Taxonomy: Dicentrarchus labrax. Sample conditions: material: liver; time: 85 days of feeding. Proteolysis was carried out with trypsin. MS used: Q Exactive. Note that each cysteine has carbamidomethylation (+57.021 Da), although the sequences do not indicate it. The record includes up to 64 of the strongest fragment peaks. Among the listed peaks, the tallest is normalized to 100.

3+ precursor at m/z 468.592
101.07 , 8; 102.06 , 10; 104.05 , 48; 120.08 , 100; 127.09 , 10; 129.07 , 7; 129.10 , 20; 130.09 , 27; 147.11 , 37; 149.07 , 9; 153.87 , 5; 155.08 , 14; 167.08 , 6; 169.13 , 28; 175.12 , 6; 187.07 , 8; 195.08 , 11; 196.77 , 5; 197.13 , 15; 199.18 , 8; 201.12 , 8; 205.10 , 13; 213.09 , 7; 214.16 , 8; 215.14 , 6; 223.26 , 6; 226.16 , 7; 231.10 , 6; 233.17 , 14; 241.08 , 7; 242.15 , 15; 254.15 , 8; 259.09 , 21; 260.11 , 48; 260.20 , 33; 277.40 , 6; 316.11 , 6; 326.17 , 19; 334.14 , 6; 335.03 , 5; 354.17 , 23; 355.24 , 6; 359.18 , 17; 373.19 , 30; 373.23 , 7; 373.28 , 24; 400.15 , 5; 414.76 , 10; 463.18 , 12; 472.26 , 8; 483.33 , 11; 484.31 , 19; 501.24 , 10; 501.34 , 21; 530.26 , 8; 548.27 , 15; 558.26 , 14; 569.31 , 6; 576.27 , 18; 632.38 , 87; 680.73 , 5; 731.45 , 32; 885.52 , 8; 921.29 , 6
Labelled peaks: [(101.07, "imm Q"), (102.06, "a(1)"), (104.05, "imm M"), (120.08, "imm F"), (127.09, "int GP-CO"), (129.10, "y(1)-H2O"), (130.09, "y(1)-NH3"), (147.11, "y(1)"), (155.08, "int GP"), (169.13, "int PV-CO"), (197.13, "int PV"), (205.10, "int FG"), (214.16, "int QI-CO"), (231.10, "a(2)"), (241.08, "b(2)-H2O"), (242.15, "int QI"), (254.15, "int GPV"), (259.09, "b(2)"), (260.11, "int MQ"), (260.20, "y(2)"), (354.17, "b(3)-H2O"), (355.24, "int QIL"), (359.18, "int VMQ"), (373.19, "int MQI"), (373.28, "y(3)"), (414.76, "y(7)++"), (472.26, "int VMQI"), (483.33, "y(4)-H2O"), (484.31, "y(4)-NH3"), (501.24, "b(4)-H2O"), (501.34, "y(4)"), (548.27, "a(5)"), (558.26, "b(5)-H2O"), (569.31, "int PVMQI"), (576.27, "b(5)"), (632.38, "y(5)"), (731.45, "y(6)"), (885.52, "y(8)")]
Proposed peptide: EEIFGPVMQILK (99%)
Theoretical neutral mass: 1402.7530 Da; Bonds covered: 9 of 11; Protein's organism: Dicentrarchus labrax; Precursor neutral mass: 1402.754 Da; Order not shown by the fragments: I3-F4